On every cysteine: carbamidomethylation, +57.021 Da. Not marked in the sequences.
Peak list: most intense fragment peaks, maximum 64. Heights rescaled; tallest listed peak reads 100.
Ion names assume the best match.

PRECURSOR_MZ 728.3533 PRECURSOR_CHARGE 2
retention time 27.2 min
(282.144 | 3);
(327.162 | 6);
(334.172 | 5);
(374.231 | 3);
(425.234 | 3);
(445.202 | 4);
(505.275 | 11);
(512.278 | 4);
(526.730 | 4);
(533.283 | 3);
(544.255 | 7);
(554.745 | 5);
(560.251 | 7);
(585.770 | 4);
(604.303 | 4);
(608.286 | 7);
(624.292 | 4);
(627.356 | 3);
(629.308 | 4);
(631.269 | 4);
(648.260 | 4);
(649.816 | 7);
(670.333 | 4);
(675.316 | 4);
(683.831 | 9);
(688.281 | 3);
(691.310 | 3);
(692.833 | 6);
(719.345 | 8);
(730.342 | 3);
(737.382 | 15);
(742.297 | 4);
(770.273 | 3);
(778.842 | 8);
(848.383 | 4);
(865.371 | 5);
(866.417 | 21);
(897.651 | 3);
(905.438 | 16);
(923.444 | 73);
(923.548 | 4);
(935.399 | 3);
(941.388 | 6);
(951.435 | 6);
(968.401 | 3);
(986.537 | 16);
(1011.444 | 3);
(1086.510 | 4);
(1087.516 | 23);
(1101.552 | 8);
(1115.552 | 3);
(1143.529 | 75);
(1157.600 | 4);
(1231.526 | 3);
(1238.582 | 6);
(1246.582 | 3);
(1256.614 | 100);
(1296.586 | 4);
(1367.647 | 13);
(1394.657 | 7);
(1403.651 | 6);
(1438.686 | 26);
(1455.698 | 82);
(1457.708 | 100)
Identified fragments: y12-H2O²⁺ at 683.83, y12²⁺ at 692.83, y6 at 737.38, b8 at 848.38, y7 at 866.42, y8-H2O at 905.44, y8 at 923.44, y9 at 1086.51, y10 at 1143.53, y11 at 1256.61, y12-NH3 at 1367.65
Match: AQLGYGEEFSINK, confident, 99%
Modified residues: none; Chemical formula: C65H98N16O22; Theoretical neutral mass: 1454.7042 Da; Precursor error: -8.3 ppm; Share of listed intensity explained: 42%; From protein: Ubiquitin-activating enzyme E1-like (PDIGIT_LOCUS681, A0A9W4U4R5); Protein's organism: Periconia digitata

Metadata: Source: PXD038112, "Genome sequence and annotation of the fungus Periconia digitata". Species: Periconia digitata. Conditions of this sample: strain: Y3 (CNCM I-4278); material: mycelium. Proteolytic enzyme: trypsin. Which instrument? timsTOF Pro.